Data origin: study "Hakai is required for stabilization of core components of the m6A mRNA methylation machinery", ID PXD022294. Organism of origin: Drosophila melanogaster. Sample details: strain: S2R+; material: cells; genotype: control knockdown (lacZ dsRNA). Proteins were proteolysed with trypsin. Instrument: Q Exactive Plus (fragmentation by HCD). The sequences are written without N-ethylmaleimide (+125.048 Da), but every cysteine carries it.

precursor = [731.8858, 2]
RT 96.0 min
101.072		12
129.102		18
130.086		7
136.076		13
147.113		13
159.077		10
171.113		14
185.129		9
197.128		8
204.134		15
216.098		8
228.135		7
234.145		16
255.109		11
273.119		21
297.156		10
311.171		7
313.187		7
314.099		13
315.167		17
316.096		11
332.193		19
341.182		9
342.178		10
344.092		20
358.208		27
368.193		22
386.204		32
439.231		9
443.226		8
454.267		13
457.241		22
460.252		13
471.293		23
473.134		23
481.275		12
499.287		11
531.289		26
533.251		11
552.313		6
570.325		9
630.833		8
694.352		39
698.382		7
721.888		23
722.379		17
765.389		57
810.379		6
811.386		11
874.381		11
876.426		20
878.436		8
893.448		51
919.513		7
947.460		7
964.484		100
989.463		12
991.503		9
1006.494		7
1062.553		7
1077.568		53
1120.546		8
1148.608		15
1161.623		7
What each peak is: 147.113 y1 +K; 204.134 y2 +G; 332.193 y3 +Q; 460.252 y4 +Q; 531.289 y5 +A; 694.352 y6 +Y; 765.389 y7 +A; 893.448 y8 +Q; 964.484 y9 +A; 1077.568 y10 +L; 1148.608 y11 +A; 171.113 b2 +LG; 228.135 b3 +G; 315.167 b4 +S; 386.204 b5 +A; 499.287 b6 +L; 570.325 b7 +A; 698.382 b8 +Q; 129.102 y1-H2O; 130.086 y1-NH3; 443.226 y4-NH3; 876.426 y8-NH3; 947.460 y9-NH3; 297.156 b4-H2O; 368.193 b5-H2O; 481.275 b6-H2O; 552.313 b7-H2O; 358.208 a5; 471.293 a6; 159.077 internal-SA; 185.129 internal-AL; 216.098 internal-GSA; 273.119 internal-GGSA; 313.187 internal-LAQ; 101.072 imm(Q); 136.076 imm(Y)
Shortlist:
* LGGSALAQAYAQQGK (0.99)
PTMs: none | Elemental formula: C63H103N19O21 | Calculated mass: 1461.7576 Da | Intensity explained: 70% | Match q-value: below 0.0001 | Protein match: Phosphoribosylformylglycinamidine synthase (Pfas, P35421) | Residues: 872-886 | Taxon: Drosophila melanogaster | Observed mass: 1461.757 Da | Order taken from the database: L1-G2